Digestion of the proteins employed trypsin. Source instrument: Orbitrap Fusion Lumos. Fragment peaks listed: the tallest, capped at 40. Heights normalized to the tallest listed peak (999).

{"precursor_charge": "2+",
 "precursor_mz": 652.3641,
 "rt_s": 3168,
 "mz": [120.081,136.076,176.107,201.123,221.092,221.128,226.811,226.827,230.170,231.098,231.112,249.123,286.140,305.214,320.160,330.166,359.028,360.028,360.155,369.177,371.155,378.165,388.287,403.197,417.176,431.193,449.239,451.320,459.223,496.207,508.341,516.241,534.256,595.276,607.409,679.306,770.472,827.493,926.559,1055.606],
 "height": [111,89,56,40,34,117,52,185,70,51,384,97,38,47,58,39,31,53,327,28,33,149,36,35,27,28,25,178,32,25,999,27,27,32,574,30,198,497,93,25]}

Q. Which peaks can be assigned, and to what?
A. 451.32 (y_1 +K(tmtpro)); 508.34 (y_2 +G); 607.41 (y_3 +V); 770.47 (y_4 +Y); 827.49 (y_5 +G); 926.56 (y_6 +V); 1055.61 (y_7 +E); 249.12 (b_2 +FT); 378.17 (b_3 +E); 534.26 (b_5 +VG); 231.11 (b_2-H2O); 360.16 (b_3-H2O); 459.22 (b_4-H2O); 516.24 (b_5-H2O); 679.31 (b_6-H2O); 221.13 (a_2); 221.09 (int. GY); 231.10 (int. TE); 286.14 (int. EVG); 320.16 (int. VGY); 330.17 (int. TEV); 120.08 (imm F); 136.08 (imm Y); 305.21 (tag ion)

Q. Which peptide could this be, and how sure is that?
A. FTEVGYVGK(tmtpro) (prob. 0.99)

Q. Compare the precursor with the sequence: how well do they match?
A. Error in ppm: -0.6 (calculated m/z 652.3645).